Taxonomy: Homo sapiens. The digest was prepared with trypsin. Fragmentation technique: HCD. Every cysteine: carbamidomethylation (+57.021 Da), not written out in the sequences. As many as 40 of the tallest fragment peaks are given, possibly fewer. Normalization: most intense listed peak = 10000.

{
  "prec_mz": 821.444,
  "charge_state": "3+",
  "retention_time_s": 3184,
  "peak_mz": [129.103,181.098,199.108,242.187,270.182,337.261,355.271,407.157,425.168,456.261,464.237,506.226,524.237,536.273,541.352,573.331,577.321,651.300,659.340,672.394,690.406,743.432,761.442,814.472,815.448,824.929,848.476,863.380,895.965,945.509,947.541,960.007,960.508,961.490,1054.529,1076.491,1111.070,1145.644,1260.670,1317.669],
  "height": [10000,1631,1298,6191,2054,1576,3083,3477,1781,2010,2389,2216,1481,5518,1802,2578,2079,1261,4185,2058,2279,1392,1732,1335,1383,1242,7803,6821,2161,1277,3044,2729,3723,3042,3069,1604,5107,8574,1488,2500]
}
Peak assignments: 129.103 y1-H2O+ | 1145.644 y11+ | 848.476 y8+ | 242.187 b2+ | 1111.070 y20++ | 659.340 b11++ | 355.271 b3+ | 1054.529 y19++ | 947.541 y9+ | 961.490 y18++ | 573.331 y11++ | 1317.669 b11+ | 464.237 y4+ | 690.406 y6+ | 895.965 y17++ | 577.321 y5+ | 672.394 b5+ | 541.352 b4+ | 761.442 y7+ | 181.098 internal-PT-H2O | 337.261 b3-H2O+ | 1260.670 y12+ | 743.432 b6+ | 814.472 b7+ | 199.108 internal-PT | 945.509 b8+ | 824.929 y15++
Peptide: LKLWMAAMKEDPTVSALLTSEK
Posterior probability: 0.99
Modified residues: none | Molecular formula: C110H184N26O33S2 | Share of listed intensity explained: 70% | Protein's organism: Homo sapiens | Residues whose order the peaks leave open: L1-K2, K9-E10, P12-T13, T19-K22